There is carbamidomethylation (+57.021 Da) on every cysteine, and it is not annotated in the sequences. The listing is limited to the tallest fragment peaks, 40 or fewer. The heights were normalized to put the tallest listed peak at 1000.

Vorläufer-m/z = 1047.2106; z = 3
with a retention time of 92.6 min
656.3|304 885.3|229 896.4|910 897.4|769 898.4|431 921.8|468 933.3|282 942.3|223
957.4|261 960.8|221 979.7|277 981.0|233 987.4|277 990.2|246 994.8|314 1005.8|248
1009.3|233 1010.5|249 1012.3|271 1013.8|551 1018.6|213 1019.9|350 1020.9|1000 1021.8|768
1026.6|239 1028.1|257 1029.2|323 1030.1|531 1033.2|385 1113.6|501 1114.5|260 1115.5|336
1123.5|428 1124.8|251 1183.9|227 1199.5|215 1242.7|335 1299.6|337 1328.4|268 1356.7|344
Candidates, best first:
1. MNPSLLSPQGSELFLLNDTWPSNLGPALK (prob. 0.60)
2. something unlisted (prob. 0.40)
Neutral mass: 3138.610 Da
Fragment ions: 896.4: y9; 1199.5: y22++; 1242.7: y23++; 1299.6: y24++; 656.3: b6; 921.8: b17++; 1328.4: b24++; 1356.7: b25++; 1005.8: y18-H2O++; 1113.6: b20-H2O++

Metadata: Peptides were produced with trypsin as the protease. Frag. method: CID. The fragment scans are low resolution (about ±0.5 m/z).